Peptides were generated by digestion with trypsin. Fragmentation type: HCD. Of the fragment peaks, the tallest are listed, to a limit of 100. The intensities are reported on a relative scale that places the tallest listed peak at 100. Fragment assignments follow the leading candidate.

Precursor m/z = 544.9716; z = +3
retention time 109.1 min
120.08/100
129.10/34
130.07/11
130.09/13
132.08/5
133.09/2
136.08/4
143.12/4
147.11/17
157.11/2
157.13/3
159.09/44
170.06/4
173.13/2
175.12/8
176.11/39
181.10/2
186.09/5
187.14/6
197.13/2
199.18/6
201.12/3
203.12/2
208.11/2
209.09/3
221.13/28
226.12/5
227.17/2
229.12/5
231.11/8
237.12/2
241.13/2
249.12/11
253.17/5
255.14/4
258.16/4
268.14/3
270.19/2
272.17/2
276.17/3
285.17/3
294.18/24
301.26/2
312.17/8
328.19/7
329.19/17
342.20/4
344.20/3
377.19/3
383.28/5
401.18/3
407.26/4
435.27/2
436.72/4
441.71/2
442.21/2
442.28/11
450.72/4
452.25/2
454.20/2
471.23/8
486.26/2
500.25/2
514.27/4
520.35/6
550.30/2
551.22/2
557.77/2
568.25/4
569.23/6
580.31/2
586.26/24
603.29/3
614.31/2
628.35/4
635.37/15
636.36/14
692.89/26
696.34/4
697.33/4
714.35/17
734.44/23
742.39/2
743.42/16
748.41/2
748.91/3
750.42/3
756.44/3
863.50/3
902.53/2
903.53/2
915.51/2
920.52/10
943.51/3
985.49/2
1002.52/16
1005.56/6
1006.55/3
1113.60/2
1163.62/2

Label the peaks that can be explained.
| m/z | ion |
|---|---|
| 175.12 | y1 |
| 272.17 | y2 |
| 329.19 | y3 |
| 442.28 | y4 |
| 628.35 | y5 |
| 742.39 | y6 |
| 1002.52 | y8 |
| 636.36 | y10²⁺ |
| 692.89 | y11²⁺ |
| 743.42 | y12²⁺ |
| 249.12 | b2 |
| 1005.56 | b8 |
| 157.11 | y1-H2O |
| 255.14 | y2-NH3 |
| 312.17 | y3-NH3 |
| 985.49 | y8-NH3 |
| 231.11 | b2-H2O |
| 344.20 | b3-H2O |
| 221.13 | a2 |
| 199.18 | int(II-CO) |
| 227.17 | int(II) |
| 270.19 | int(IR) |
| 383.28 | int(IIR) |
| 120.08 | imm(F) |
| 136.08 | imm(Y) |
| 159.09 | imm(W) |

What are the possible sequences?
FTIIRPYNWIGPR - 0.99
Likely also present: QRGEDKWVDLIFK (3+, m/z 545.29): y1 147.11, b2 285.17, y2 294.18, y3 407.26, b4 471.23, y4 520.35, b5 586.26, y5 635.37, b6 714.35, y6 734.44, y7 920.52